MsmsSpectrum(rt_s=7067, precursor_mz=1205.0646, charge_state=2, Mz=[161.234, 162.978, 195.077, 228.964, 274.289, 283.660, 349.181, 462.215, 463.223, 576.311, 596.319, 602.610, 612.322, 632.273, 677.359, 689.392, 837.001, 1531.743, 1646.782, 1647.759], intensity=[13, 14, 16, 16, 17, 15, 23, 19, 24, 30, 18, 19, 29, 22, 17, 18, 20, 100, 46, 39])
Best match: SGFAGTEIDPENEELMLNISSR
Est. probability: 60%
Also possible: none in contention
Neutral mass: 2408.115 Da
Fragment matches: y13 at 1531.743, y14 at 1646.782, y5 at 576.311, y3 at 349.181, b7-H2O at 632.273, y6 at 689.392

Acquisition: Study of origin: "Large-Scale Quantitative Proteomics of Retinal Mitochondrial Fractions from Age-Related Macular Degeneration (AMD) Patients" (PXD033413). Species of origin: Homo sapiens. Experimental condition: material: retinal pigment epithelium, organelle-enriched fraction; clinical group: no AMD (Minnesota Grading System stage 1). Digestion was done with trypsin. These spectra were measured on Orbitrap Fusion Lumos.